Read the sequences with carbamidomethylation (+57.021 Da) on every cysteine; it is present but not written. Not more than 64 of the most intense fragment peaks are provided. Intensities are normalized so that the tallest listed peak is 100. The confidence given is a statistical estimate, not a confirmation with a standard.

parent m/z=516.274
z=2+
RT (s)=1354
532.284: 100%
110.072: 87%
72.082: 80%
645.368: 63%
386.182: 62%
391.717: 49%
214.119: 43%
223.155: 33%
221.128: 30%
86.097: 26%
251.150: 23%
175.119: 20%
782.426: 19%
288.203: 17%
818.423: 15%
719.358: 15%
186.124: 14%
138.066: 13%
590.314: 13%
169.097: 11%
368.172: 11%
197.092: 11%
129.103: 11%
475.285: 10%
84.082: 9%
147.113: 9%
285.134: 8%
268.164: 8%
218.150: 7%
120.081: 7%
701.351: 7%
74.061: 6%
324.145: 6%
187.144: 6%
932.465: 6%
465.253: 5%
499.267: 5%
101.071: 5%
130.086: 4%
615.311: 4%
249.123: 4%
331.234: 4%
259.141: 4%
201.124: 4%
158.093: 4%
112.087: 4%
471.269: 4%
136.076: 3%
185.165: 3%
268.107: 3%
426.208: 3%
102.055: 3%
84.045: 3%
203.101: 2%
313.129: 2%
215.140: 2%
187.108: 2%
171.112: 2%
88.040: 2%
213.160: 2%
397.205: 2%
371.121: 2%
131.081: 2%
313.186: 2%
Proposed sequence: VNVEN[Deamidated]GSLAK
Est. probability: 0.99
Modifications: deamidation on N5; Intensity explained: 31%; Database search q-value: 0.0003; Taxon: Myxococcus xanthus
Fragment ions: imm(V) 72.082, imm(E-H2O) 84.045, imm(K-NH3) 84.082, imm(L/I) 86.097, imm(E) 102.055, y1-H2O 129.103, y1-NH3 130.086, y1 147.113, a2 186.124, b2-NH3 197.092, y2-NH3 201.124, b2 214.119, y2 218.150, b3 313.186, y3 331.234, y5 475.285, y6 590.314, y7-H2O 701.351, y7 719.358, y8 818.423, y9 932.465

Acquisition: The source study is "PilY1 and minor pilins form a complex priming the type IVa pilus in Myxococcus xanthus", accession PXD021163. Species: Myxococcus xanthus DK 1622. The sample: strain: DK1622 derivative. Enzyme: trypsin. Mass spectrometer used: Q Exactive.